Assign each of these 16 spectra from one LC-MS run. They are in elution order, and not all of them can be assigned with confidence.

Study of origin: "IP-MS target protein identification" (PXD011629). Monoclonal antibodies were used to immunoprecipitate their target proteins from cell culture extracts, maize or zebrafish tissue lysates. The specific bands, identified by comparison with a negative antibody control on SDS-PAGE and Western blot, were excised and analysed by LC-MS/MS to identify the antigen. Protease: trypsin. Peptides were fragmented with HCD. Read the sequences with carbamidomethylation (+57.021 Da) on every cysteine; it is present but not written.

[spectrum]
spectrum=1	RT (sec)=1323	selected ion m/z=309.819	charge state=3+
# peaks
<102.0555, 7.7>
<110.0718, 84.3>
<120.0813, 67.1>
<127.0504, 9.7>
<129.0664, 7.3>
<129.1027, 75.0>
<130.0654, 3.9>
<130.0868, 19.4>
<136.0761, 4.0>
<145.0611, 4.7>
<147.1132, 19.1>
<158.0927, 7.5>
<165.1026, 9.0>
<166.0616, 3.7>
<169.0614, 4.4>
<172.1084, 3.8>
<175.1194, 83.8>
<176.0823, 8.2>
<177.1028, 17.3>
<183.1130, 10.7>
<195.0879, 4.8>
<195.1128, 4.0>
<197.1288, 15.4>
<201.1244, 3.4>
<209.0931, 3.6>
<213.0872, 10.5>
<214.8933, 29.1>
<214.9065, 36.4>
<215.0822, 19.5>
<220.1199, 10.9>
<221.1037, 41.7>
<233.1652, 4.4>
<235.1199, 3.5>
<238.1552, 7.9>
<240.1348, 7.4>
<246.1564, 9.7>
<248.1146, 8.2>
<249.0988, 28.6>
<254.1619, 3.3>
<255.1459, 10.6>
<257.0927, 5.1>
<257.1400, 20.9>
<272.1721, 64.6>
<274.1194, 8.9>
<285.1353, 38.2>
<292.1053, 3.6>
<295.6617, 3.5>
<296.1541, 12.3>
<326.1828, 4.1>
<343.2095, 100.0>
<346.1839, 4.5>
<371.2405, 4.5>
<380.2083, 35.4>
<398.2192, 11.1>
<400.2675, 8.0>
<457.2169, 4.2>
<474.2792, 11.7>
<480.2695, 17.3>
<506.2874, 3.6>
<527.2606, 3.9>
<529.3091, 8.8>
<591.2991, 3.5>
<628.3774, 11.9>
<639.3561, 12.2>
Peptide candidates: unidentified

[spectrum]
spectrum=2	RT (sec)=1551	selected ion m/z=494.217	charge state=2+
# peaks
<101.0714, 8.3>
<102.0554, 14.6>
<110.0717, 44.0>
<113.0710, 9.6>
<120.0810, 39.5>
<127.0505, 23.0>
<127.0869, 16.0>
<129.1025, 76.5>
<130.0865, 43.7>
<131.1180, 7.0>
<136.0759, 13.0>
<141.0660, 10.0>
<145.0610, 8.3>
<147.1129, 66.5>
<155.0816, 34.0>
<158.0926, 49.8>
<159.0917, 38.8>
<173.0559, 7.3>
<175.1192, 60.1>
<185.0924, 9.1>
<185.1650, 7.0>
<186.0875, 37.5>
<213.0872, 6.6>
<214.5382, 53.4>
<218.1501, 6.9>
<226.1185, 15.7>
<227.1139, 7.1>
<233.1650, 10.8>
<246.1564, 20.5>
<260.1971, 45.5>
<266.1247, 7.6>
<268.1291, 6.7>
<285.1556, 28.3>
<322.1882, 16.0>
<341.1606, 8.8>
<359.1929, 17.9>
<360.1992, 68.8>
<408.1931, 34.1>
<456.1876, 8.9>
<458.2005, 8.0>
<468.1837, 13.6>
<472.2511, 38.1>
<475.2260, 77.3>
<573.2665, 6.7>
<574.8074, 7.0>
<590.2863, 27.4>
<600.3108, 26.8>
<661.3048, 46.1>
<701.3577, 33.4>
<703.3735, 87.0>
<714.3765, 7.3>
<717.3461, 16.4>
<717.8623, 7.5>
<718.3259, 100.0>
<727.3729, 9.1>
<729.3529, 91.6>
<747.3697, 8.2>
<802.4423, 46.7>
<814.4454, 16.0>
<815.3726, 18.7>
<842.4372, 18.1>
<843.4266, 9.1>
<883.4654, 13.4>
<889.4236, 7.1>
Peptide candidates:
- DPNWNGER 0.65
Fragment ions: 102.0554: Imm-E | 158.0926: y(1)-NH3 | 159.0917: Imm-W | 175.1192: y(1) | 185.0924: a(2) | 213.0872: b(2) | 458.2005: y(4)-NH3 | 475.2260: y(4) | 661.3048: y(5)

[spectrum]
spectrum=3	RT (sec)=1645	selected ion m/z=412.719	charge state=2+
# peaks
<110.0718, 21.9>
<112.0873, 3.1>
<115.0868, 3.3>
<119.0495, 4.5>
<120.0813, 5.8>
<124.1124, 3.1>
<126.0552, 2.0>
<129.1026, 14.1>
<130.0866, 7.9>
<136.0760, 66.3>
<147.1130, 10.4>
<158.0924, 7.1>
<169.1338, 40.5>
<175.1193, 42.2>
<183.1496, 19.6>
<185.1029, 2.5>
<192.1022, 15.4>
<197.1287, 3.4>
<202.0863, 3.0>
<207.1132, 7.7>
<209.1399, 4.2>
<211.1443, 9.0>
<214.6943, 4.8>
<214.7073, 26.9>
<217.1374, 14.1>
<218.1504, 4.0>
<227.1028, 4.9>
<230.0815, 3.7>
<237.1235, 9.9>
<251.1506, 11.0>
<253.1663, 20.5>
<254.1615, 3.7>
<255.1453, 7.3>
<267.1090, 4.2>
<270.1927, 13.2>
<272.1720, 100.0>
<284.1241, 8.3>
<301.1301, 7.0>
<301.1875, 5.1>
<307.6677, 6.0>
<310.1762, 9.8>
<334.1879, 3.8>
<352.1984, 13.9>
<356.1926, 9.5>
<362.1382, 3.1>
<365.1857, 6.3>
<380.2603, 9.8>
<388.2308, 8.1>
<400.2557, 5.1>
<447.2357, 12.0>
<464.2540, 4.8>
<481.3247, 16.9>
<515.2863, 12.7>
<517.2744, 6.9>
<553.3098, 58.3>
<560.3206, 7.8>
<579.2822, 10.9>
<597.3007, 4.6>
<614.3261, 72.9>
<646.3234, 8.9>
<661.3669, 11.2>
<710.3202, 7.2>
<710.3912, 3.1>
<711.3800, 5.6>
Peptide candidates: none found

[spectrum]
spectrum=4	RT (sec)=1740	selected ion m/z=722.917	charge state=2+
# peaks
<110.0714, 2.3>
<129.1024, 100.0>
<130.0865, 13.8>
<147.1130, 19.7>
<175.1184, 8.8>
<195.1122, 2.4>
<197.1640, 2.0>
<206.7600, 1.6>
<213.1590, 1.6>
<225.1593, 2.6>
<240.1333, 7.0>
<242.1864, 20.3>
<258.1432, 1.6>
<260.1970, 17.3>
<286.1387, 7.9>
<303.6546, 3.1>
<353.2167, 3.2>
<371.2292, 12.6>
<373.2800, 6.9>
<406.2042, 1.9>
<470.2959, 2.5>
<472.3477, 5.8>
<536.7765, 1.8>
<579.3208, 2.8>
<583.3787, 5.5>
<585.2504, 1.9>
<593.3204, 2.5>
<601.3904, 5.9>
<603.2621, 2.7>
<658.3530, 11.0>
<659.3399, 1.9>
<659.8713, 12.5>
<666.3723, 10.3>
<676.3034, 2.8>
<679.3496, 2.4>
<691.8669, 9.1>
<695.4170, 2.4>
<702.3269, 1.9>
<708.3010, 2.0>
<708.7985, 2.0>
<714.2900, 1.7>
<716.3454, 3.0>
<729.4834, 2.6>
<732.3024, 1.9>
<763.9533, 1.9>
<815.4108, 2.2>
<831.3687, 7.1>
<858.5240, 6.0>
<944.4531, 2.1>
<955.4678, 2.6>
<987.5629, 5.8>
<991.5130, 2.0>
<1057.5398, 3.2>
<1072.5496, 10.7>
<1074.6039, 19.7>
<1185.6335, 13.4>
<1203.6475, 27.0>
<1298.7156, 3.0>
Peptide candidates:
- LKESEEKEVLLK 0.99
Calculated mass: 1443.8185 Da; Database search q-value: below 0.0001; Source protein: Serine/threonine-protein phosphatase 4 regulatory subunit 3A (PPP4R3A, Q6IN85)
Fragment ions: 129.1024: y(1)-H2O | 130.0865: y(1)-NH3 | 147.1130: y(1) | 213.1590: int VL | 225.1593: b(2)-NH3 | 240.1333: int KE-H2O | 242.1864: b(2) | 258.1432: int KE | 260.1970: y(2) | 353.2167: b(3)-H2O | 371.2292: b(3) | 373.2800: y(3) | 470.2959: int KEVL | 472.3477: y(4) | 536.7765: b(9)++ | 583.3787: y(5)-H2O | 593.3204: b(10)++ | 601.3904: y(5) | 666.3723: y(11)++ | 716.3454: b(6) | 729.4834: y(6) | 858.5240: y(7) | 955.4678: b(8)-H2O | 987.5629: y(8) | 1072.5496: b(9) | 1074.6039: y(9) | 1185.6335: b(10) | 1203.6475: y(10) | 1298.7156: b(11)

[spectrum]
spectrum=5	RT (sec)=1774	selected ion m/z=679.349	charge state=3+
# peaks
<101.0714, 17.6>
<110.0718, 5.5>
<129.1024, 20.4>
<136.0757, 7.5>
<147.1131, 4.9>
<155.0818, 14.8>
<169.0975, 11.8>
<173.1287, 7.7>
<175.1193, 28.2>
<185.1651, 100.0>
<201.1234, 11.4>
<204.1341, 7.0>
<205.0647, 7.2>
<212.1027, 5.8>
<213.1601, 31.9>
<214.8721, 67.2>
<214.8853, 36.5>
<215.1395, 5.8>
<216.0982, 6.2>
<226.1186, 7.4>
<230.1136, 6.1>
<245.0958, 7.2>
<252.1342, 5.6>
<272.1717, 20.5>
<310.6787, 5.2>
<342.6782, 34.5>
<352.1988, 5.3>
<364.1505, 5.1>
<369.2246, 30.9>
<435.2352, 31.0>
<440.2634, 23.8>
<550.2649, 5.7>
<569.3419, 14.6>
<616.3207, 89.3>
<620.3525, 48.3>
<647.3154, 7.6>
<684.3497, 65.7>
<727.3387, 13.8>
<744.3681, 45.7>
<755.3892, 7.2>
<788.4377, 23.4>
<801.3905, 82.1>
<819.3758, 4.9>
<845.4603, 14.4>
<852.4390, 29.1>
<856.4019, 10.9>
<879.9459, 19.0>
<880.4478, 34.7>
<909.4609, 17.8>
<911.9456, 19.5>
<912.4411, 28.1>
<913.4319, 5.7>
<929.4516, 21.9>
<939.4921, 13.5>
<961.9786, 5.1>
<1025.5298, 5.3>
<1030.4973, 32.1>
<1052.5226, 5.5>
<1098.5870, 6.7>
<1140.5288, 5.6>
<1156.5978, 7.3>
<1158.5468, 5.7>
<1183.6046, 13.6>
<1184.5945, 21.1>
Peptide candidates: unknown
Several fragments fit a peptide of similar m/z: IVAERPGTNSTGPAPM[+15.9949]APPR (3+, m/z 679.02): 175.1193: y(1) | 213.1601: b(2) | 272.1717: y(2) | 369.2246: y(3) | 440.2634: y(4) | 569.3419: b(5) | 684.3497: y(6) | 755.3892: y(7) | 852.4390: y(8) | 909.4609: y(9) | 1183.6046: b(12)

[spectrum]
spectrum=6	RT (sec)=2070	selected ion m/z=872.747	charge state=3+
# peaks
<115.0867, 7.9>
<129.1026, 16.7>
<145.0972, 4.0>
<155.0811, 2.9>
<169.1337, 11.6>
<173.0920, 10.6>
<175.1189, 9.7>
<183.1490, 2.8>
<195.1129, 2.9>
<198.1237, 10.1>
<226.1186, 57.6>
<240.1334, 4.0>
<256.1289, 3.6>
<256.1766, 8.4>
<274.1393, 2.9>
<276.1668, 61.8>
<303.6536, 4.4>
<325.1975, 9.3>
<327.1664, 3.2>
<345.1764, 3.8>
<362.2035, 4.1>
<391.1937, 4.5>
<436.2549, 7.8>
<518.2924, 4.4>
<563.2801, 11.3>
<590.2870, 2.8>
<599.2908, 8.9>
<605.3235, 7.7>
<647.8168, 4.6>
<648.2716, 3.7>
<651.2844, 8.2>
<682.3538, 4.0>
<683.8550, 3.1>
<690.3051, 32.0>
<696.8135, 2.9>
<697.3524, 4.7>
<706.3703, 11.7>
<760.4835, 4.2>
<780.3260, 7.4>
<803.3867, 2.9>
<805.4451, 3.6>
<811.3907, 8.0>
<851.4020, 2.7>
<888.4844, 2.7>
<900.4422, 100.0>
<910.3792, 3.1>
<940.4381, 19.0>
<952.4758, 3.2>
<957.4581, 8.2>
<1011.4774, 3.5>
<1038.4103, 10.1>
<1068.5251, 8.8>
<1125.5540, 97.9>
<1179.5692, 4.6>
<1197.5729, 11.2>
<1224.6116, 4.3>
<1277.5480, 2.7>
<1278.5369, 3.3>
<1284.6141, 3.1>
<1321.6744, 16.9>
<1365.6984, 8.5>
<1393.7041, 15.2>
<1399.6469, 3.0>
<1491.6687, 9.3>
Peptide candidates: unassigned

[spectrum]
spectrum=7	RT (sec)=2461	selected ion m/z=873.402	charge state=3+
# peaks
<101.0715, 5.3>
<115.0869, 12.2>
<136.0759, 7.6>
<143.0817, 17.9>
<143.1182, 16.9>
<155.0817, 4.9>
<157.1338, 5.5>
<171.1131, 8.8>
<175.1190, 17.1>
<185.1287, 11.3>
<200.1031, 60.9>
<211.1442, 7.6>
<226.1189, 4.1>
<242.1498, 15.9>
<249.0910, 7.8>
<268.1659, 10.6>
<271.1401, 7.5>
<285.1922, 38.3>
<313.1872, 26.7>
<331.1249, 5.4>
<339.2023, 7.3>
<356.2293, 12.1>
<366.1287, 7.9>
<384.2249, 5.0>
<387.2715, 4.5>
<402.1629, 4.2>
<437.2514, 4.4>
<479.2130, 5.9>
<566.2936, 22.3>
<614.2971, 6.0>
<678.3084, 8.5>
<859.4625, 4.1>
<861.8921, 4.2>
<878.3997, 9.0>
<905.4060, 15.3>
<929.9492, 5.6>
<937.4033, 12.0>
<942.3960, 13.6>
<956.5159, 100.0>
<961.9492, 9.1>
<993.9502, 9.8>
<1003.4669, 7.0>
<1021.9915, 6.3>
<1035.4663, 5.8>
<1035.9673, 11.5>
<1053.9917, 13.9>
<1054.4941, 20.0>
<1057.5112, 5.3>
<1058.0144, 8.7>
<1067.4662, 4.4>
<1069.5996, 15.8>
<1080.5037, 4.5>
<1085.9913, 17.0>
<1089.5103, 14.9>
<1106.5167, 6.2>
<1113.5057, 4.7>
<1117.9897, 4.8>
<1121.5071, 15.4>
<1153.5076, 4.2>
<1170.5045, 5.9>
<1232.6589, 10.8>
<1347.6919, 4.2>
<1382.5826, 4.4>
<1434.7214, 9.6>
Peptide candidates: no confident match
Several fragments fit a peptide of similar m/z: IAQSDYIPTQQDVLR (2+, m/z 873.96): 175.1190: y(1) | 185.1287: b(2) | 313.1872: b(3) | 387.2715: y(3) | 678.3084: b(6) | 859.4625: y(7) | 956.5159: y(8) | 1069.5996: y(9) | 1232.6589: y(10) | 1347.6919: y(11) | 1434.7214: y(12)

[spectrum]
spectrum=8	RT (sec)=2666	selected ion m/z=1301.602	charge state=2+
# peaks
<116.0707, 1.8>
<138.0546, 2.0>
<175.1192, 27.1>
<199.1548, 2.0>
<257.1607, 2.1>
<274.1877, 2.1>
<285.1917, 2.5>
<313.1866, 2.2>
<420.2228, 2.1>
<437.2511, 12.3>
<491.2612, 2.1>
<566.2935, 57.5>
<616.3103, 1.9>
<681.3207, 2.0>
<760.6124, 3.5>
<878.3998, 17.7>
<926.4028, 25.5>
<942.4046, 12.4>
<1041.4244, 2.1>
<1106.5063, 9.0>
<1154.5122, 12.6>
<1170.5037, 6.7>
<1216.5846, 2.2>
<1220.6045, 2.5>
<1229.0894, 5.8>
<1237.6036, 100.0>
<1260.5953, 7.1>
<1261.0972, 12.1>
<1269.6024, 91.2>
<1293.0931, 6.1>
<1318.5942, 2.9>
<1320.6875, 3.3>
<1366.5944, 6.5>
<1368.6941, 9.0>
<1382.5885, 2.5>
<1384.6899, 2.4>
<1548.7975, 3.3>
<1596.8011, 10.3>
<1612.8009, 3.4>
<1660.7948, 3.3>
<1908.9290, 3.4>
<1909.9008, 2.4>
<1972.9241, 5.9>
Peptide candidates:
- AAGLATMISTM[+15.9949]RPDIDNM[+15.9949]DEYVR 0.70
- AAGLATM[+15.9949]ISTMRPDIDNM[+15.9949]DEYVR 0.10
- AAGLATM[+15.9949]ISTM[+15.9949]RPDIDNMDEYVR 0.10
Fragment ions (first sequence): 175.1192: y(1) | 257.1607: y(2)-NH3 | 274.1877: y(2) | 285.1917: a(4) | 313.1866: b(4) | 420.2228: y(3)-NH3 | 437.2511: y(3) | 566.2935: y(4) | 616.3103: b(7) | 681.3207: y(5) | 878.3998: y(7)-CH4SO | 942.4046: y(7) | 1106.5063: y(9)-CH4SO | 1170.5037: y(9) | 1220.6045: b(12) | 1269.6024: prec-CH4SO++ | 1293.0931: prec-NH3++ | 1318.5942: y(11)-CH4SO | 1368.6941: b(14)-CH4SO | 1382.5885: y(11) | 1596.8011: b(16)-CH4SO | 1660.7948: b(16)

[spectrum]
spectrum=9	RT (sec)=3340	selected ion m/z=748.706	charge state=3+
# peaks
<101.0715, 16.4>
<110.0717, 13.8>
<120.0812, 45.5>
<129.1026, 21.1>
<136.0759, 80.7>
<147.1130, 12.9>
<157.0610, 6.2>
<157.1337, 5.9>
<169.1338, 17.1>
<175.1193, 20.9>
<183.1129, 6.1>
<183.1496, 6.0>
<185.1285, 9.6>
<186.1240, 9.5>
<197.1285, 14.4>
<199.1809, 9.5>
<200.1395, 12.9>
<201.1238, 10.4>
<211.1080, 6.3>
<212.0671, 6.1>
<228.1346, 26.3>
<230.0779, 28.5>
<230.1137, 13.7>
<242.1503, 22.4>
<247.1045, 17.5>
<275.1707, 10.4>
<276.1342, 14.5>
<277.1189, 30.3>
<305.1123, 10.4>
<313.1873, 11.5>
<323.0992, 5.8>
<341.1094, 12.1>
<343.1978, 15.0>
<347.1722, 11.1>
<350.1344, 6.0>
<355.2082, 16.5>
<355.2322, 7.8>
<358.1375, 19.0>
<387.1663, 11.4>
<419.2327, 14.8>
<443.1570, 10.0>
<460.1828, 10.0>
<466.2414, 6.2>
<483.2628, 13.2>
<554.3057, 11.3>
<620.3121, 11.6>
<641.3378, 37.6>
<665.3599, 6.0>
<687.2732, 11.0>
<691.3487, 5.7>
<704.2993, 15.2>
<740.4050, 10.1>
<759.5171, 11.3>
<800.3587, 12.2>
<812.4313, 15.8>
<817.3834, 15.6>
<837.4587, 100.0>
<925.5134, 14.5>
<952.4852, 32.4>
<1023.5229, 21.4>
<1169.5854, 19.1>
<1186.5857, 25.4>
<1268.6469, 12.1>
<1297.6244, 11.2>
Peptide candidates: unknown

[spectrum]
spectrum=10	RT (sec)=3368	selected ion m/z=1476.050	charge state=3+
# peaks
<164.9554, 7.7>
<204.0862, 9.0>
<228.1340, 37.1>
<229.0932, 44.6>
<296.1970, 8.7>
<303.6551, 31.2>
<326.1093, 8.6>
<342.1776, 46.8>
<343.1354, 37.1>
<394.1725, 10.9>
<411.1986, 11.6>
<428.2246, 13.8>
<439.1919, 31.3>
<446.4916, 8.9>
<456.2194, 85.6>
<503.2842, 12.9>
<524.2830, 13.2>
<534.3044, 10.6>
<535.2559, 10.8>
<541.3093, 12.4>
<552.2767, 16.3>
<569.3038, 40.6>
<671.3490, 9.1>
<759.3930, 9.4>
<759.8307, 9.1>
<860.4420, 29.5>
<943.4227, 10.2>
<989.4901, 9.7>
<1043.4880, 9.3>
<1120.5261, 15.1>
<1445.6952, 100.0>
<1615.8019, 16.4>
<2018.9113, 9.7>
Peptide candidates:
- INNNIFSSPEDDM[+15.9949]VVAPVTHVSVTLDGIPEVMETQQVQEK 0.90
Calculated mass: 4425.1356 Da; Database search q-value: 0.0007; Source protein: ETS-related transcription factor Elf-1 (ELF1, P32519)
Fragment ions: 228.1340: b(2) | 229.0932: int NN | 342.1776: b(3) | 343.1354: int NNN | 428.2246: a(4) | 439.1919: b(4)-NH3 | 456.2194: b(4) | 503.2842: y(4) | 534.3044: int PVTHV | 541.3093: a(5) | 552.2767: b(5)-NH3 | 569.3038: b(5) | 759.3930: y(6) | 860.4420: y(7) | 989.4901: y(8) | 1120.5261: y(9) | 1445.6952: y(12) | 1615.8019: y(14)

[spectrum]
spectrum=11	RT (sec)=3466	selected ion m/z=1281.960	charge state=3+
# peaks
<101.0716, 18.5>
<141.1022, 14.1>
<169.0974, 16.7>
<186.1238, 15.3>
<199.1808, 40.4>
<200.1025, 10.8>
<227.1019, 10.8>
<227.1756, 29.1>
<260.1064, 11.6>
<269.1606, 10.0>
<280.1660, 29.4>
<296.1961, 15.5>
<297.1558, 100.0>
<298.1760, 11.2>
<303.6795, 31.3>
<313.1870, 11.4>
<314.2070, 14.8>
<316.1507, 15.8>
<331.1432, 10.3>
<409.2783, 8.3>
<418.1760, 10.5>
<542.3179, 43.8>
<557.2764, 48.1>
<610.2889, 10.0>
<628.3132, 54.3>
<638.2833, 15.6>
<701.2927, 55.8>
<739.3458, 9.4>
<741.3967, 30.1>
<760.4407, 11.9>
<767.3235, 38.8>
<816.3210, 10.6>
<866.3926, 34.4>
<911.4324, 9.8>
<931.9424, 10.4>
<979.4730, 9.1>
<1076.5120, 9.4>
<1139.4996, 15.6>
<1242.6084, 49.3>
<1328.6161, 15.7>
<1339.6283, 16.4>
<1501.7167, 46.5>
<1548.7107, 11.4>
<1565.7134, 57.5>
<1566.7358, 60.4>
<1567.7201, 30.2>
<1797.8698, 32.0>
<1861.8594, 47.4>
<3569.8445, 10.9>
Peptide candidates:
- IISLDPSDCLQPLSMQALPAQPESLCIVEM[+15.9949]GGTEK 0.90
Calculated mass: 3842.8450 Da; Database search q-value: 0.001; Source protein: Splicing factor 3B subunit 3 (SF3B3, Q15393)
Fragment ions: 101.0716: Imm-Q | 199.1808: a(2) | 227.1756: b(2) | 280.1660: int PLS-H2O | 296.1961: b(3)-H2O | 297.1558: int PAQ | 298.1760: int PLS | 313.1870: int QAL | 314.2070: b(3) | 316.1507: int SLD | 331.1432: int MQA | 409.2783: b(4)-H2O | 418.1760: int SMQA | 542.3179: b(5) | 557.2764: int PLSMQ | 628.3132: int PLSMQA | 638.2833: y(6) | 701.2927: int PSDCLQ | 767.3235: y(7) | 866.3926: y(8) | 979.4730: y(9) | 1139.4996: y(10) | 1242.6084: b(11) | 1339.6283: y(12) | 1501.7167: y(14)-CH4SO | 1548.7107: y(14)-NH3 | 1565.7134: y(14) | 1797.8698: y(17)-CH4SO | 1861.8594: y(17)

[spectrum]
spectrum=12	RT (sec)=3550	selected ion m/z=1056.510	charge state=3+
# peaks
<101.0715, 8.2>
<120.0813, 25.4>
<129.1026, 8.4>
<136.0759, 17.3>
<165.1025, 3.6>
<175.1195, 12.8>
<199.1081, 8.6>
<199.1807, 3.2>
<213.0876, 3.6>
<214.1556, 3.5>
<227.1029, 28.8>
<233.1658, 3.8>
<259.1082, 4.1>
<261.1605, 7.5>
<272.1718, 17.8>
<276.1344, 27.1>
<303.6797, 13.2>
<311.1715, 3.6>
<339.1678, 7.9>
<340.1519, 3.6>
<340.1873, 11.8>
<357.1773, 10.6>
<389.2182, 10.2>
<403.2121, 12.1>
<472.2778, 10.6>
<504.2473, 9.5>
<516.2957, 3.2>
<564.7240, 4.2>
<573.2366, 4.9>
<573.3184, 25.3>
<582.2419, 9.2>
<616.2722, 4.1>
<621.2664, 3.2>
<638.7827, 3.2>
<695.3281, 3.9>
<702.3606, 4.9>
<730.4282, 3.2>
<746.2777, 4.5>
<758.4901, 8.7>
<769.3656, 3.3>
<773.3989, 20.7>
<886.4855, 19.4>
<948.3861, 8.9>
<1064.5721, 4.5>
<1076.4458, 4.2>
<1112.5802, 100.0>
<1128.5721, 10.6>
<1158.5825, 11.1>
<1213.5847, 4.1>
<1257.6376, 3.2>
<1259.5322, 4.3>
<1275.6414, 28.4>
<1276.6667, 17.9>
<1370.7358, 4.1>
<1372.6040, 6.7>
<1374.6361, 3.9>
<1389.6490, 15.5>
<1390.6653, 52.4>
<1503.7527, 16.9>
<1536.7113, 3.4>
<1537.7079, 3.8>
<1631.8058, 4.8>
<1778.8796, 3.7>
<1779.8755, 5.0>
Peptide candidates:
- QRDSEM[+15.9949]GQQSLLFQIDYPEIAEGIMPR 0.99
Calculated mass: 3166.5063 Da; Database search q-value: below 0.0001; Source protein: Splicing factor 3A subunit 2 (SF3A2, Q15428)
Fragment ions: 101.0715: a(1) | 120.0813: Imm-F | 136.0759: Imm-Y | 175.1195: y(1) | 199.1081: int PE-CO | 227.1029: int PE | 233.1658: int LF-CO | 261.1605: int LF | 272.1718: y(2) | 276.1344: int FQ | 340.1873: int PEI | 357.1773: int QID | 389.2182: int LFQ | 403.2121: y(3) | 504.2473: int FQID | 516.2957: y(4) | 573.2366: b(10)-H2O++ | 573.3184: y(5) | 582.2419: b(10)++ | 616.2722: b(5) | 638.7827: b(11)++ | 695.3281: b(12)++ | 702.3606: y(6) | 746.2777: b(6)-NH3 | 773.3989: y(7) | 886.4855: y(8) | 948.3861: b(8) | 1076.4458: b(9) | 1112.5802: y(10) | 1257.6376: y(11)-H2O | 1259.5322: b(11)-NH3 | 1275.6414: y(11) | 1374.6361: b(24)-NH3++ | 1389.6490: b(12) | 1390.6653: y(12) | 1503.7527: y(13) | 1536.7113: b(13) | 1537.7079: b(13) M+1 | 1631.8058: y(14) | 1778.8796: y(15) | 1779.8755: y(15) M+1

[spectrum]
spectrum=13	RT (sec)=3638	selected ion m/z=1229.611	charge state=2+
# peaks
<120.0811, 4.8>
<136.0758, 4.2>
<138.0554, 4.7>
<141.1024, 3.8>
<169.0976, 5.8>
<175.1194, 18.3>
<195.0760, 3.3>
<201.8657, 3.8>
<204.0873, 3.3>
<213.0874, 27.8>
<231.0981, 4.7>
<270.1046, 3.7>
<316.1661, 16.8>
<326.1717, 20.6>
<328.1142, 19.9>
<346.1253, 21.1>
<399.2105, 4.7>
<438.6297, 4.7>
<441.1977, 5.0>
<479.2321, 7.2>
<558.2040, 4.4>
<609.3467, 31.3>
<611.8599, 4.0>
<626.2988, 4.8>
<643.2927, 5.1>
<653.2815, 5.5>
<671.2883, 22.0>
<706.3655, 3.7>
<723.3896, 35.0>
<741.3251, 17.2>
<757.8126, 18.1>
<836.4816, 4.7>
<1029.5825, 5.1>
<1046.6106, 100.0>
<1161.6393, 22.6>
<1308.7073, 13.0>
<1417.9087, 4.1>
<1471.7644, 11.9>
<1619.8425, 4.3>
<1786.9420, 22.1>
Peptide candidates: none found

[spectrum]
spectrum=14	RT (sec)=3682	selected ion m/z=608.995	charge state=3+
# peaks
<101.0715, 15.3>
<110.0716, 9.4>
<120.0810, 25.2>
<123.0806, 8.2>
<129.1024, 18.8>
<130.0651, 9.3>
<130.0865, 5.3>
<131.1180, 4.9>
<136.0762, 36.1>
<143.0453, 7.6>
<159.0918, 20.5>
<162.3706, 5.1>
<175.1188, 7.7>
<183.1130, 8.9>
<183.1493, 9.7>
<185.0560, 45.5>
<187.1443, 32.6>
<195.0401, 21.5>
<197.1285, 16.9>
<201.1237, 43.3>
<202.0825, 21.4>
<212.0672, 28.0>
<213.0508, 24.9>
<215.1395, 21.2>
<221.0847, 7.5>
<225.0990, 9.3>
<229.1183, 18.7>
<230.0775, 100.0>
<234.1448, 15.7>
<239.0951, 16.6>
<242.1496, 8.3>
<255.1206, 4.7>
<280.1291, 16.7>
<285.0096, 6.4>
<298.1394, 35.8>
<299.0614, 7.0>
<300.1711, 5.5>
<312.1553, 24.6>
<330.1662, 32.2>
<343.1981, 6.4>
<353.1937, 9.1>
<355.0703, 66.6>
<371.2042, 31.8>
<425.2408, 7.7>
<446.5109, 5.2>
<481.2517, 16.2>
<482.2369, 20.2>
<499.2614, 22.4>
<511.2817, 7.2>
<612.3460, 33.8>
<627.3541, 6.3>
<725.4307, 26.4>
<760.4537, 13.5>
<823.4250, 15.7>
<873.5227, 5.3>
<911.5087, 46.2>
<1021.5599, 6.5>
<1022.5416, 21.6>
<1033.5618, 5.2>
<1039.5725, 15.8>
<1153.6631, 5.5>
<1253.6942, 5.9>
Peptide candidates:
- DNIDITLQWLIQHSK isolated at M+1 0.90
Calculated mass: 1822.9577 Da
Fragment ions: 101.0715: Imm-Q | 110.0716: Imm-H | 129.1024: y(1)-H2O | 130.0865: y(1)-NH3 | 159.0918: Imm-W | 187.1443: int IT-CO | 197.1285: int IT-H2O | 201.1237: int ID-CO | 202.0825: a(2) | 212.0672: b(2)-H2O | 213.0508: b(2)-NH3 | 215.1395: int IT | 225.0990: int HS | 229.1183: int ID | 230.0775: b(2) | 234.1448: y(2) | 242.1496: int LQ | 300.1711: int WL | 312.1553: int DIT-H2O | 330.1662: int DIT | 343.1981: int TLQ | 353.1937: y(3)-H2O | 371.2042: y(3) | 481.2517: y(4)-H2O | 482.2369: y(4)-NH3 | 499.2614: y(4) | 511.2817: y(8)-H2O++ | 612.3460: y(5) | 627.3541: y(10)++ | 725.4307: y(6) | 911.5087: y(7) | 1021.5599: y(8)-H2O | 1022.5416: y(8)-NH3 | 1039.5725: y(8) | 1253.6942: y(10)

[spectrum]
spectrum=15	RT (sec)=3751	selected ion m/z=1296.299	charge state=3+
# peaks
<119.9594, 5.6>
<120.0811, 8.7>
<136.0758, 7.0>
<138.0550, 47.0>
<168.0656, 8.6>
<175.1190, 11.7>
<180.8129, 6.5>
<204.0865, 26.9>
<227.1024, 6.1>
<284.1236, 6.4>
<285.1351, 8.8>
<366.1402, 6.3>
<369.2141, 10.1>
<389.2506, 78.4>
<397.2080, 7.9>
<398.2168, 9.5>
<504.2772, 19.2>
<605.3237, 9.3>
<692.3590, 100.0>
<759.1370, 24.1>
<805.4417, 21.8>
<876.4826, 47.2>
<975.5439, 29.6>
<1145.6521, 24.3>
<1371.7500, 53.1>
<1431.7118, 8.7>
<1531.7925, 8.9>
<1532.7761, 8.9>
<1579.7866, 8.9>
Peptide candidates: no confident match

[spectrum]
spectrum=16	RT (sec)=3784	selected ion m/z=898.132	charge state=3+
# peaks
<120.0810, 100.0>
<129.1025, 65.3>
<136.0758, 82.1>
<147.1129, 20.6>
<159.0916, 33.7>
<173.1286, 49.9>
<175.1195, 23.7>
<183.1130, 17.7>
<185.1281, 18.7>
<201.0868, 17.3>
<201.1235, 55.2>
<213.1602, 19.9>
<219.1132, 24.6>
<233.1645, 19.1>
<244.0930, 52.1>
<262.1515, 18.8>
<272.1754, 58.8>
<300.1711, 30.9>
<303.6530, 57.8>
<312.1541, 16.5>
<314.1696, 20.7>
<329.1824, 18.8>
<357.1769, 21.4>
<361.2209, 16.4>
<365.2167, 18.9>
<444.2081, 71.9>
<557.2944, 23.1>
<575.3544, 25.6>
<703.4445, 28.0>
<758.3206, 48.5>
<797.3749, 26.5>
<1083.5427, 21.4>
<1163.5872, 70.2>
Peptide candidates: unknown